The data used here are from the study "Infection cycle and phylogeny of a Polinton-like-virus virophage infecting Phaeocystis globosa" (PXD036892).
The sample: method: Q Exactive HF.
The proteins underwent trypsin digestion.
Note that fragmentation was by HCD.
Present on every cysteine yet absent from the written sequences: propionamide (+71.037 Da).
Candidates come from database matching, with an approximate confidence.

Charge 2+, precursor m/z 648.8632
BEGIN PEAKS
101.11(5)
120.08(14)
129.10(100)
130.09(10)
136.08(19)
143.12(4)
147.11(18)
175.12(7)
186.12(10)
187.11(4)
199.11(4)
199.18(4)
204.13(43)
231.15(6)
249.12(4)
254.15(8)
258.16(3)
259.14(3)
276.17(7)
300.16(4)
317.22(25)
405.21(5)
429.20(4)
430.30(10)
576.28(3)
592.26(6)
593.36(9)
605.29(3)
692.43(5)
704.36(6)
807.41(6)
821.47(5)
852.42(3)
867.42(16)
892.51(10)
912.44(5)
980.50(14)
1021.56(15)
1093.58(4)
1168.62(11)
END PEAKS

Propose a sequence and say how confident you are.
  KFEAEVYILGK [99%]

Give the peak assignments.
101.11 = a1+; 120.08 = F immonium; 129.10 = y1-H2O+; 130.09 = y1-NH3+; 136.08 = Y immonium; 147.11 = y1+; 186.12 = y2-H2O+; 187.11 = y2-NH3+; 204.13 = y2+; 258.16 = b2-H2O+; 259.14 = b2-NH3+; 276.17 = b2+; 300.16 = internal-AEV; 317.22 = y3+; 405.21 = b3+; 429.20 = internal-EAEV; 430.30 = y4+; 593.36 = y5+; 605.29 = b5+; 692.43 = y6+; 704.36 = b6+; 821.47 = y7+; 867.42 = b7+; 892.51 = y8+; 980.50 = b8+; 1021.56 = y9+; 1093.58 = b9+; 1168.62 = y10+

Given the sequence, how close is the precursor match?
Error -0.5 ppm vs. calculated m/z 648.8635.

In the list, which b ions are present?
b2, b3, b5, b6, b7, b8 and b9.

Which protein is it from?
Elongation factor Tu (tufA, G9FI86, Phaeocystis antarctica), residues 314 to 324; the same sequence is also encoded elsewhere (other genes: 1).

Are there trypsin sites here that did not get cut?
Yes; the enzyme missed 1, after K1.